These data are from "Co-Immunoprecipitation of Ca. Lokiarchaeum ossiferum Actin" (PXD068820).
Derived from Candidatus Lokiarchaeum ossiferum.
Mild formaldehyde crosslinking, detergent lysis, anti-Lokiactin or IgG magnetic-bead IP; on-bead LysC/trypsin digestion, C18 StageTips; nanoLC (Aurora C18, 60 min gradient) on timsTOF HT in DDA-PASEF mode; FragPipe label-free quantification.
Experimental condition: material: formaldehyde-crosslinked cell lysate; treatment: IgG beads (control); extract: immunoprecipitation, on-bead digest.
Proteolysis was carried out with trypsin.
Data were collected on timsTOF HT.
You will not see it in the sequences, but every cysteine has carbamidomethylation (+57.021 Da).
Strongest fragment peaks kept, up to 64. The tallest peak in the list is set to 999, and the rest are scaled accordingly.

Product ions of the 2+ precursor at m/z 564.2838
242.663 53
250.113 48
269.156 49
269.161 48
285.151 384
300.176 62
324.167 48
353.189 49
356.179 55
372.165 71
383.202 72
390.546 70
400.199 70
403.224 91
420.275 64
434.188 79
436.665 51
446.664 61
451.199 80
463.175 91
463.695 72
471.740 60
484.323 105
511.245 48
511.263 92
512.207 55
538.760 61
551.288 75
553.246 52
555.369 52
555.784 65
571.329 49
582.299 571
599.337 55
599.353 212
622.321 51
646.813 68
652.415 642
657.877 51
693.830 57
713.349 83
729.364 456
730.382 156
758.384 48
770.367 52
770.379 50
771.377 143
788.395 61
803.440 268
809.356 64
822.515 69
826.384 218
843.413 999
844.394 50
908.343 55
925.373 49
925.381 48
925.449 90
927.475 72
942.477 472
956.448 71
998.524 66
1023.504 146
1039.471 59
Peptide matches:
- NAVNFAQNHL	confident
Modified residues: none
Chemical formula: C49H74N16O15
Mass error: +1.0 ppm
Matched intensity: 44%
Cleavages seen: 7 of 9
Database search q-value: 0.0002
Source protein: Phosphoribosylformylglycinamidine synthase subunit PurQ (NEF87_004563, A0ABY6HXM4)
Neutral mass: 1126.553 Da
Fragment matches: 269.161 is y2; 285.151 is b3; 383.202 is y3; 471.740 is y8 2+; 511.263 is y4; 582.299 is y5; 729.364 is y6; 826.384 is y7-NH3; 843.413 is y7; 925.449 is y8-NH3; 942.477 is y8